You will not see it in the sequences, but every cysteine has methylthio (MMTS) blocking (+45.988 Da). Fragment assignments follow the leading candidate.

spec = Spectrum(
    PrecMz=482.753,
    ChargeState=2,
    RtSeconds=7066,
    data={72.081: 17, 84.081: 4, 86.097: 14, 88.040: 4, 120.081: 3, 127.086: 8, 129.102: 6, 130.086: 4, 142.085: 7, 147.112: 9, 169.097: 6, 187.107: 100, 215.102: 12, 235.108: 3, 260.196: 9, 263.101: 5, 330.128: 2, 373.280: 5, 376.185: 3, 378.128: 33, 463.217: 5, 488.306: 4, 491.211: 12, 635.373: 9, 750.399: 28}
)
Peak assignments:
72.081 Imm-V
84.081 Imm-K-NH3
86.097 Imm-L/I
88.040 a1
120.081 Imm-F
129.102 y1-H2O
130.086 y1-NH3
147.112 y1
187.107 a2
215.102 b2
235.108 int DF-CO
260.196 y2
263.101 int DF
330.128 b3
373.280 y3
376.185 int FDL
378.128 int DFD
488.306 y4
491.211 int DFDL
635.373 y5
750.399 y6
Interpretation: DVDFDLIK, 0.99
PTMs: none | Chemical formula: C44H69N9O15 | Calculated mass: 963.4913 Da | Share of listed intensity explained: 92% | Bonds covered: 6 of 7 | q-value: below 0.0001 | Protein: T-complex protein 1 subunit epsilon (CCT5, P40413) | Position in protein: 218-225 | Organism: Saccharomyces cerevisiae | Neutral mass: 963.491 Da | Order not shown by the fragments: D1-V2

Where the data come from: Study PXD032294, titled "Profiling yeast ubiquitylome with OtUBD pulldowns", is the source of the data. Sample origin: Saccharomyces cerevisiae. Experimental condition: material: whole cell lysate, affinity pulldown eluate; medium: YPD; time: mid-exponential phase. The sample was digested using trypsin. Spectra were acquired on Q Exactive.